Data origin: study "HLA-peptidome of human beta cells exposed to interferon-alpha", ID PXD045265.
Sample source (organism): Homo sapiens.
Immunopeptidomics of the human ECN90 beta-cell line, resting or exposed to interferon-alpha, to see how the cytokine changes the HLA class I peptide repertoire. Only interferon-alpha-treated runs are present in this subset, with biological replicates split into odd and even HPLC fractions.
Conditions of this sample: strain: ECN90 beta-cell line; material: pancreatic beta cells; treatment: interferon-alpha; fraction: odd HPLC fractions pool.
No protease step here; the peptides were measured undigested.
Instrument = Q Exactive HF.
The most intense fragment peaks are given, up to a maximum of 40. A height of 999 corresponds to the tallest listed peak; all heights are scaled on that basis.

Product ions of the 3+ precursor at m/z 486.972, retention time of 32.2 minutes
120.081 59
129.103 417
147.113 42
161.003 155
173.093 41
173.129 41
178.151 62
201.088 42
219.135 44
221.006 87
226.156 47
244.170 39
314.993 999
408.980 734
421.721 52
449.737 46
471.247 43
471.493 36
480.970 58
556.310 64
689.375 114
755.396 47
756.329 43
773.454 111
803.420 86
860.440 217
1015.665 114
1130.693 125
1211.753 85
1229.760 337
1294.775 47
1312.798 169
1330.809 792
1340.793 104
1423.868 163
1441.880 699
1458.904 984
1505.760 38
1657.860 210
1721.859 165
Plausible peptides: {"KTVDVLSRKLATK": 0.99}
Backbone bonds with an ion: 6 of 12; Taxon: Homo sapiens; Observed mass: 1457.894 Da; Order taken from the database: V5-A11
Ion assignments:
120.081 59 ?
129.103 417 y1-H2O+
147.113 42 y1+
161.003 155 ?
173.093 41 ?
173.129 41 ?
178.151 62 ?
201.088 42 ?
219.135 44 ?
221.006 87 ?
226.156 47 ?
244.170 39 ?
314.993 999 ?
408.980 734 ?
421.721 52 ?
449.737 46 ?
471.247 43 ?
471.493 36 ?
480.970 58 parent-H2O+++
556.310 64 ?
689.375 114 ?
755.396 47 ?
756.329 43 ?
773.454 111 ?
803.420 86 ?
860.440 217 ?
1015.665 114 y9+
1130.693 125 y10+
1211.753 85 b11+
1229.760 337 y11+
1294.775 47 ?
1312.798 169 b12+
1330.809 792 y12+
1340.793 104 ?
1423.868 163 ?
1441.880 699 ?
1458.904 984 parent+
1505.760 38 ?
1657.860 210 ?
1721.859 165 ?